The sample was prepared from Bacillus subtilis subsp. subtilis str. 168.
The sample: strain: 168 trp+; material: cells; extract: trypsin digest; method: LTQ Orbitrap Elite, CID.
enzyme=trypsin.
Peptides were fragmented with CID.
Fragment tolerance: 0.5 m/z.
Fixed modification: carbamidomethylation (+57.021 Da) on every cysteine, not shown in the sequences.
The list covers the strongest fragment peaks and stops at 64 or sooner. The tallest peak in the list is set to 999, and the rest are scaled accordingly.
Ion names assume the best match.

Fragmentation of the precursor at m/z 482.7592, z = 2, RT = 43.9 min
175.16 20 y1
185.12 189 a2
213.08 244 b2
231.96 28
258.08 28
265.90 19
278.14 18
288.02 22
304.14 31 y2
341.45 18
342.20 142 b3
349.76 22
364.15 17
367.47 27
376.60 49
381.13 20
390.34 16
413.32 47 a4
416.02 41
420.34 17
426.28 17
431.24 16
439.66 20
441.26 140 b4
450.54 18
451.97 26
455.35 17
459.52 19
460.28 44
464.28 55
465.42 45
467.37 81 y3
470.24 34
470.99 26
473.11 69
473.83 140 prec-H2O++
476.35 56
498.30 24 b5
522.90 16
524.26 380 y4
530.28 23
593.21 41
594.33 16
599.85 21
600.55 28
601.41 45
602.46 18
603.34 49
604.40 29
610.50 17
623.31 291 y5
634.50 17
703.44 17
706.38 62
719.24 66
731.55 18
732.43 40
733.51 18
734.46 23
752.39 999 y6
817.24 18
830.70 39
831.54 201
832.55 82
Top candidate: LVEVGYER, 99%
Precursor error: +1.3 ppm
Matched intensity: 61%
Backbone bonds with an ion: 6 of 7
From protein: Transcription-repair-coupling factor (mfd, P37474)
Measured neutral mass: 963.504 Da